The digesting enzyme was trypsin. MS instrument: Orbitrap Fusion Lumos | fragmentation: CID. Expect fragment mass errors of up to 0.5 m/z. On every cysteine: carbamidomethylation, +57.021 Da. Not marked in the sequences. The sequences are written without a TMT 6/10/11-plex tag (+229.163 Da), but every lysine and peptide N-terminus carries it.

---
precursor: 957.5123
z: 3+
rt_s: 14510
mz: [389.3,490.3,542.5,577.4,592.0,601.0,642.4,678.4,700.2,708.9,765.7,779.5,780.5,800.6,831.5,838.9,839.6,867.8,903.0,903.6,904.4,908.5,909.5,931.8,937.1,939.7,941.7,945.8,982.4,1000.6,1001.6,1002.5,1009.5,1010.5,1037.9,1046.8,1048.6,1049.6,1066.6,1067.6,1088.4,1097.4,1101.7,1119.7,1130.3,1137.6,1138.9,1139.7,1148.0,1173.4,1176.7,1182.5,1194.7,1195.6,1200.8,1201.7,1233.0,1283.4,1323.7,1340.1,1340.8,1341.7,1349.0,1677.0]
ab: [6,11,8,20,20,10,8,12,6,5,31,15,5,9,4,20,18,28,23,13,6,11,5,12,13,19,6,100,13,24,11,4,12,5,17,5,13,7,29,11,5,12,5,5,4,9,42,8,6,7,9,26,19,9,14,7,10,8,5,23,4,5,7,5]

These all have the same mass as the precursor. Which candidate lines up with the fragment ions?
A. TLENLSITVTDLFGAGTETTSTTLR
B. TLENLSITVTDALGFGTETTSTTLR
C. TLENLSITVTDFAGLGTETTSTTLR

Which one? A, TLENLSITVTDLFGAGTETTSTTLR. Looking at matched b and y ions, we get 16 for A, 12 for B and 12 for C.

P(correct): 99%
Matched peaks: 389.3 = y3; 490.3 = y4; 577.4 = y5; 678.4 = y6; 779.5 = y7; 908.5 = y8; 1009.5 = y9; 1066.6 = y10; 1137.6 = y11; 1194.7 = y12; 1341.7 = y13; 800.6 = b5; 1000.6 = b7; 1101.7 = b8; 1200.8 = b9; 601.0 = b9 2+; 708.9 = b11 2+; 765.7 = b12 2+; 1677.0 = b13; 838.9 = b13 2+; 867.8 = b14 2+; 903.0 = b15 2+; 931.8 = b16 2+; 1046.8 = b18 2+; 1097.4 = b19 2+; 1048.6 = y10-H2O; 1119.7 = y11-H2O; 1176.7 = y12-H2O; 1323.7 = y13-H2O; 1037.9 = b18-H2O 2+; 1138.9 = b20-H2O 2+; 1283.4 = b23-H2O 2+; 780.5 = y7 isotope; 909.5 = y8 isotope; 1001.6 = b7 isotope; 1010.5 = y9 isotope; 1067.6 = y10 isotope; 1195.6 = y12 isotope; 1201.7 = b9 isotope